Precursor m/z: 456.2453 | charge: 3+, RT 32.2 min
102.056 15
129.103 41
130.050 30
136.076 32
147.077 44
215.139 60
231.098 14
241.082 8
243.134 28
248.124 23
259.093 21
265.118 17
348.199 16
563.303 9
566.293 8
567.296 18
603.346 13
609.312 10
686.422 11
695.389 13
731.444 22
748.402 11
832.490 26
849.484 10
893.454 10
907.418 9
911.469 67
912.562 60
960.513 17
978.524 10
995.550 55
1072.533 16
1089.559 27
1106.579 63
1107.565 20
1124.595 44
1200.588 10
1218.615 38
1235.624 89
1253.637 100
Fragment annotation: 147.077 = y1, 248.124 = y2, 603.346 = y5, 731.444 = y6, 832.490 = y7, 995.550 = y8, 1124.595 = y9, 1253.637 = y10, 243.134 = b2, 130.050 = y1-NH3, 231.098 = y2-NH3, 978.524 = y8-NH3, 1106.579 = y9-H2O, 1107.565 = y9-NH3, 1235.624 = y10-H2O, 215.139 = a2, 241.082 = int(EE-H2O), 259.093 = int(EE), 265.118 = int(YT), 102.056 = immonium E, 136.076 = immonium Y
Potential peptides:
1. LEEYTKKLNTQ	99%
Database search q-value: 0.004; Protein match: Apolipoprotein A-I (APOA1, P02647); Organism: Homo sapiens; Neutral mass: 1365.714 Da

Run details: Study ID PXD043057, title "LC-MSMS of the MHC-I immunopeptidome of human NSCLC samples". Derived from Homo sapiens. Recorded for this sample: material: lung tumor tissue; clinical group: non-small cell lung carcinoma; extract: MHC class I immunoprecipitation (W6/32), eluted peptides. The experiment did not involve protease digestion of the sample. The instrument in this experiment was orbitrap.